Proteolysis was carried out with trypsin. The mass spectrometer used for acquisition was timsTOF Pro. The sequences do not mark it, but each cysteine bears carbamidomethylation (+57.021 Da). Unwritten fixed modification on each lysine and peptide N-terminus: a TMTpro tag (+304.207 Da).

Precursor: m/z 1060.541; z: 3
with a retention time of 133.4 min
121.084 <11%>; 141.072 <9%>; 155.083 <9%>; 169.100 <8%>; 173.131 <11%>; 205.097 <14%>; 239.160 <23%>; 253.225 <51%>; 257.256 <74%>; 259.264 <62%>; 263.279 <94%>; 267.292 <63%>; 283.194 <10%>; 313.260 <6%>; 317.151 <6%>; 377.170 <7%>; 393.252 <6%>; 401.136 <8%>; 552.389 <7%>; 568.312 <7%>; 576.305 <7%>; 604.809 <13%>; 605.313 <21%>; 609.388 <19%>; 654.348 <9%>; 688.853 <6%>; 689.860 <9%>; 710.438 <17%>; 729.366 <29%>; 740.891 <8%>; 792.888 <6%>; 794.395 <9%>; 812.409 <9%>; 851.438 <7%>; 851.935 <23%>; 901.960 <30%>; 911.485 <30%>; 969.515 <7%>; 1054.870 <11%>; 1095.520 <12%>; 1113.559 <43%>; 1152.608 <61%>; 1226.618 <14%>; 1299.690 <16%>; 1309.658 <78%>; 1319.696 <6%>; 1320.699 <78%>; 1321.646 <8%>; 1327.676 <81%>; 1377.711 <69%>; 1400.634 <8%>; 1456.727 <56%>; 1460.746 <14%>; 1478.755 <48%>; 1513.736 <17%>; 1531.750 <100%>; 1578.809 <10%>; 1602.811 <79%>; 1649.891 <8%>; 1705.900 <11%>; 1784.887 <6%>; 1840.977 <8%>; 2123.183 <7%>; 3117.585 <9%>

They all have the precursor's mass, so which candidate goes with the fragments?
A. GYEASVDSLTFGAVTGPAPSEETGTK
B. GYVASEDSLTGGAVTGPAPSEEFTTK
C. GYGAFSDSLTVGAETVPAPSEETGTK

Answer: A (GYEASVDSLTFGAVTGPAPSEETGTK). Series b and y, matched ions: 15 for A, 4 for B and 4 for C.

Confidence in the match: very strong
Peak labels:
- y3 +GTK, 609.388
- y4 +T, 710.438
- y8, 1152.608
- y10 +PA, 1320.699
- y11 +G, 1377.711
- y12 +T, 1478.755
- y15 +GAV, 1705.900
- b3 +GYE, 654.348
- b5 +AS, 812.409
- b6 +V, 911.485
- b8 +DS, 1113.559
- b9 +L, 1226.618
- b10 +T, 1327.676
- b12 +FG, 1531.750
- b13 +A, 1602.811
- y12-H2O, 1460.746
- b5-H2O, 794.395
- b8-H2O, 1095.520
- b10-H2O, 1309.658
- b11-H2O, 1456.727
- b12-H2O, 1513.736
- b15-H2O, 1784.887
- p-NH3^3, 1054.870
- int GP, 155.083
- int FG, 205.097